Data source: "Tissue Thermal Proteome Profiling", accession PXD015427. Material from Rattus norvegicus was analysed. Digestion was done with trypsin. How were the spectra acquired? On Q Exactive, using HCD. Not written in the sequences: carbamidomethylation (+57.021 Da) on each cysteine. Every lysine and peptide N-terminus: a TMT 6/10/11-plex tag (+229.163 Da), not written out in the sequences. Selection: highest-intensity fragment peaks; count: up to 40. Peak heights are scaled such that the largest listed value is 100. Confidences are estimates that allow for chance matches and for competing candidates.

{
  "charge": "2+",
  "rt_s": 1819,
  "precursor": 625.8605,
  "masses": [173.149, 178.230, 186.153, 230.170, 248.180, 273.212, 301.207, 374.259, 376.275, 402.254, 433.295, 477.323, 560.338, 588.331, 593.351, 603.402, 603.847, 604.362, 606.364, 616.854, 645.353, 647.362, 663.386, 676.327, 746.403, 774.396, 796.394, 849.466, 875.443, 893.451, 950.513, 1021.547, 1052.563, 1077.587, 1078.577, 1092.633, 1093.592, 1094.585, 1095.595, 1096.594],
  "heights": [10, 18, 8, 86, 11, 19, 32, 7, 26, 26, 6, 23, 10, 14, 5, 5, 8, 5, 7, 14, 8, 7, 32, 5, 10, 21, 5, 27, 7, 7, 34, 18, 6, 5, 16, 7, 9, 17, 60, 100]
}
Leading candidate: ATWGETK (near certain)
Formula: C51[13C]8H93N11[15N]2O16; Monoisotopic mass: 1249.7072 Da; Precursor mass error: -0.6 ppm; Share of listed intensity explained: 54%; Backbone bonds with an ion: 6 of 6; Species: Rattus norvegicus; Order taken from the database: none
Annotated peaks: 230.170 (tag ion) | 273.212 (a1) | 301.207 (b1) | 374.259 (a2) | 376.275 (y1) | 402.254 (b2) | 477.323 (y2) | 560.338 (a3) | 588.331 (b3) | 606.364 (y3) | 616.854 (parent-H2O 2+) | 645.353 (b4) | 663.386 (y4) | 746.403 (a5) | 774.396 (b5) | 849.466 (y5) | 875.443 (b6) | 950.513 (y6)